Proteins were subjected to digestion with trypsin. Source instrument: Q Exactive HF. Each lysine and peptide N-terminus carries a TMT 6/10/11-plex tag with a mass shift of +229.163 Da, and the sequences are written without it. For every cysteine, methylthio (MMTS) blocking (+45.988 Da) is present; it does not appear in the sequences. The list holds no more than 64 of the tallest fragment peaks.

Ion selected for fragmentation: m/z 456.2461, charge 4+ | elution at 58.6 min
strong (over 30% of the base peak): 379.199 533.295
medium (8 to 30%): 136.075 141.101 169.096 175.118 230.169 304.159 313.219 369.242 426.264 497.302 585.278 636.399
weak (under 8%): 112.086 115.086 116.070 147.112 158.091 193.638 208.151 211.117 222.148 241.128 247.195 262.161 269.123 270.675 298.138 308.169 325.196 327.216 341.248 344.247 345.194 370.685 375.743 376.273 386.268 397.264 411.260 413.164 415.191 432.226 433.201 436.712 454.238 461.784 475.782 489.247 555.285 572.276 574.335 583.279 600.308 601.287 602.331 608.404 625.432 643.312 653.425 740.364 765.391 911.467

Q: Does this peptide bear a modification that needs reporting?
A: Negative.

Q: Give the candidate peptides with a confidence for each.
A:
- RGPLPAEDPAREER, confident, 99%

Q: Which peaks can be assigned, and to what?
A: {"R-NH3 immonium": 112.086, "int(PA-CO)": 141.101, "y1-NH3": 158.091, "int(PA)": 169.096, "y1": 175.118, "b1^2+": 193.638, "b2^2+": 222.148, "cleaved tag": 230.169, "b3-NH3^2+": 262.161, "b3^2+": 270.675, "int(PAE)": 298.138, "y2": 304.159, "int(PAR)": 325.196, "b4^2+": 327.216, "y6-NH3^2+": 370.685, "b5^2+": 375.743, "y6^2+": 379.199, "b1": 386.268, "b6^2+": 411.260, "int(PAED)": 413.164, "y3-H2O": 415.191, "b2-NH3": 426.264, "y3": 433.201, "y7^2+": 436.712, "int(PARE)": 454.238, "b7^2+": 475.782, "b8^2+": 533.295, "y4-NH3": 572.276, "int(PAREE)": 583.279, "y10^2+": 585.278, "a4": 625.432, "b4-NH3": 636.399, "y5-NH3": 643.312, "b4": 653.425, "y6-NH3": 740.364}

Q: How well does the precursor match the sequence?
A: Against the calculated m/z of 456.2497, the error is -7.8 ppm.

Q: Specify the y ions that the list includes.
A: y1, y2, y3, y6, y7 and y10.

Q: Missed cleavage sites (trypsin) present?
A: The count is 2, after R1 and R11.